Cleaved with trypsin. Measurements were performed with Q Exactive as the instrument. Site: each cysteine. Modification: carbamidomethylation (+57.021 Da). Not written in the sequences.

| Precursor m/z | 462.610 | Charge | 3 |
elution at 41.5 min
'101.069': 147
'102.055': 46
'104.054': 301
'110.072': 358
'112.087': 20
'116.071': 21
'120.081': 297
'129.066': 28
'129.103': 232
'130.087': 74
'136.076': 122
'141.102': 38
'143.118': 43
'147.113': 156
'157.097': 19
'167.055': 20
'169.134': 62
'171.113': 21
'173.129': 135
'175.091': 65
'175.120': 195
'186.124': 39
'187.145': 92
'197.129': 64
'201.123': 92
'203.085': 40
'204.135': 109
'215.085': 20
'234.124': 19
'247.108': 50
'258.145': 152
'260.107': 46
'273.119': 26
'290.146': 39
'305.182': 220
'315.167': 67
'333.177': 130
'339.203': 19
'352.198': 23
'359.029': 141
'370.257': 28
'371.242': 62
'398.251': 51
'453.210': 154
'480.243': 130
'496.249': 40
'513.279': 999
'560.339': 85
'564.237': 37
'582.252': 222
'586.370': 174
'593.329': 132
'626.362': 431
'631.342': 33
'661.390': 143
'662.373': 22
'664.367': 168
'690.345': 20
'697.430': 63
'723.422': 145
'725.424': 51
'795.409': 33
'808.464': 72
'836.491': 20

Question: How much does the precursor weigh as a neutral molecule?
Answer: That works out to 1384.808 Da: (m/z − 1.00728) × 3.

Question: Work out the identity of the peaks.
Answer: 147.113 y1 +K, 204.135 y2 +G, 305.182 y3 +T, 560.339 y6 +VGV, 661.390 y7 +T, 398.251 b4, 513.279 b5 +D, 626.362 b6 +L, 129.103 y1-H2O, 130.087 y1-NH3, 186.124 y2-H2O, 496.249 b5-NH3, 808.464 b8-H2O, 370.257 a4, 258.145 internal-TVG, 315.167 internal-GVTG, 112.087 immonium R-NH3

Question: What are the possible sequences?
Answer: RAGIDLVTVGVTGK
P(correct): 99%

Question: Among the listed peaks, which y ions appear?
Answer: y1, y2, y3, y6 and y7.